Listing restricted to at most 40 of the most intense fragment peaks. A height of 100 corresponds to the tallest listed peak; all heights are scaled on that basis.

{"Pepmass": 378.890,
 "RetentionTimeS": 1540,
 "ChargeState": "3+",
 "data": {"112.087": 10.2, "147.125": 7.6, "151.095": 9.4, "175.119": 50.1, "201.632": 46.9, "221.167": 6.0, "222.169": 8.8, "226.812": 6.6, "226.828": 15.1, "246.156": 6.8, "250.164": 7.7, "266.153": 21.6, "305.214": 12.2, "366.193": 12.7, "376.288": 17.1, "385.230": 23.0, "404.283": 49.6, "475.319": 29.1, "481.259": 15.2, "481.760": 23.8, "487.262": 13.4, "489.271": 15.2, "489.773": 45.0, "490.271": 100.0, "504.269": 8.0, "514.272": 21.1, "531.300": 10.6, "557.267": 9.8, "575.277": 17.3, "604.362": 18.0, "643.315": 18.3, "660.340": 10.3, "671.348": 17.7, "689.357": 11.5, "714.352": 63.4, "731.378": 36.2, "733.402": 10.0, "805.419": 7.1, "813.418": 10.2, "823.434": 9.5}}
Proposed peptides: {"[TMTpro]-VAEEARR": "99%"}
Mods: a TMTpro tag on the N-terminus
Elemental formula: C41[13C]7H84N14[15N]2O15
Theoretical neutral mass: 1133.6478 Da
Share of listed intensity explained: 55%
Backbone bonds with an ion: 5 of 6
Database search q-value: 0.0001
Measured neutral mass: 1133.648 Da
Stretches of unproven order: A5-R6
Ion assignments: 714.35: y6-NH3, 175.12: y1, 404.28: b1, 201.63: y3²⁺, 731.38: y6, 475.32: b2, 385.23: y3-NH3, 266.15: y4²⁺, 514.27: y4-NH3, 643.32: y5-NH3, 604.36: b3, 376.29: a1, 366.19: y6²⁺, 305.21: tag ion, 531.30: y4, 660.34: y5, 112.09: R-NH3 immonium, 733.40: b4

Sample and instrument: Digestion was done with trypsin. Spectrometer: Orbitrap Fusion Lumos.